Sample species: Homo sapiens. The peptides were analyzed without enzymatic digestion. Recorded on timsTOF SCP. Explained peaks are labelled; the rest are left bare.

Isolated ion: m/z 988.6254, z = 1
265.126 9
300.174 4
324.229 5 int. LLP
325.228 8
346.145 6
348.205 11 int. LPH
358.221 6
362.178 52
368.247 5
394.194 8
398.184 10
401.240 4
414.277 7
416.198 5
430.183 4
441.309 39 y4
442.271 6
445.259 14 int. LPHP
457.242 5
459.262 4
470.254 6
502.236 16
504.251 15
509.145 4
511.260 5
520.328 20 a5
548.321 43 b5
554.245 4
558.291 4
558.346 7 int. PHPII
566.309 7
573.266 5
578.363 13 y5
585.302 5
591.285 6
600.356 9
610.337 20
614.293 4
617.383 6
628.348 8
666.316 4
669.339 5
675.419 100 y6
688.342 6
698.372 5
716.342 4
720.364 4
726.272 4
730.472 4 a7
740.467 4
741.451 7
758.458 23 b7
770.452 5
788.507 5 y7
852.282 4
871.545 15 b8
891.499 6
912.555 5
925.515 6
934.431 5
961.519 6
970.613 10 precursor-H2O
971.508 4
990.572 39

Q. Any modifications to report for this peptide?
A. No, nothing to report.

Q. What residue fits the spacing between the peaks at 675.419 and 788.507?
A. The difference is 113.088, which corresponds to leucine or isoleucine (L/I), residue mass 113.084.

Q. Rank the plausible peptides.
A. SLLPHPIIV (confidence 99%)

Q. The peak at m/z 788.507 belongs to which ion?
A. Ion: y7. m/z: 788.507. Corresponds to the last 7 residues (LPHPIIV), charge 1+.

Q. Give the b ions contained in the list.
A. b5, b7 and b8.

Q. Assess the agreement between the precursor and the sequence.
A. Since the calculated m/z is 988.6190, the error works out to +6.5 ppm.

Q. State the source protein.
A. TBC1 domain family member 8 (TBC1D8, O95759), residues 356 to 364.